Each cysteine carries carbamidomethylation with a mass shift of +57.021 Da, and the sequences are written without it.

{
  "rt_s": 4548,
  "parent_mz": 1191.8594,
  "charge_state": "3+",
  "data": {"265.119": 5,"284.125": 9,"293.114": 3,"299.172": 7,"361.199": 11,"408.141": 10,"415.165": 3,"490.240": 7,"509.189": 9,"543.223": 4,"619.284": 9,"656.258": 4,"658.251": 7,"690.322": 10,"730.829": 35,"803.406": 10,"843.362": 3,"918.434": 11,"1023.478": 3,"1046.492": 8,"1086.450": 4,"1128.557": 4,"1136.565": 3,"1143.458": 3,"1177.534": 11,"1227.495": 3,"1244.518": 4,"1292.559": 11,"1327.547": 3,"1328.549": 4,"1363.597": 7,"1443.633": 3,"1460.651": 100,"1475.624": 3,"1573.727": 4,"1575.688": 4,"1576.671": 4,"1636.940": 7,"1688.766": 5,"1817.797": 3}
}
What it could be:
#1 AINWNDEDQGTTFTYEDIPADMQDLAEEWR [90%]
Mods: none; Monoisotopic mass: 3572.5314 Da; Precursor mass error: +7.0 ppm; Protein: Elongation factor G (fusA, Q7N9B2); Residues: 190-219; Species: Photorhabdus laumondii; Order taken from the database: A1-N3, W4-E7, D8-Q9, G10-T11, T12-Y15, W29-R30
Peaks accounted for: 265.119 -> internal TY, 284.125 -> internal PAD, 293.114 -> internal YE, 299.172 -> b3, 361.199 -> y2, 408.141 -> internal YED, 415.165 -> internal PADM, 490.240 -> y3, 509.189 -> internal TYED, 543.223 -> internal PADMQ, 619.284 -> y4, 658.251 -> internal PADMQD, 690.322 -> y5, 730.829 -> y12++, 803.406 -> y6, 843.362 -> b7, 918.434 -> y7, 1046.492 -> y8, 1086.450 -> b9, 1177.534 -> y9, 1227.495 -> b11-NH3, 1244.518 -> b11, 1292.559 -> y10, 1327.547 -> b12-H2O, 1328.549 -> b12-NH3, 1363.597 -> y11, 1443.633 -> y12-NH3, 1460.651 -> y12, 1573.727 -> y13, 1576.671 -> b14-NH3, 1688.766 -> y14, 1817.797 -> y15

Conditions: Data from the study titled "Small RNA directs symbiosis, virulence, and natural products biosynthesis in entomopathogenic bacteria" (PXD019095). In terms of species, the sample is from Photorhabdus laumondii. Cell pellets lysed in deoxycholate buffer, reduced with TCEP, alkylated with chloroacetamide, trypsin digested, desalted on C18 spin columns; nanoLC C18 30 min gradient on Q Exactive Plus, label-free quantification. Cleavage enzyme: trypsin.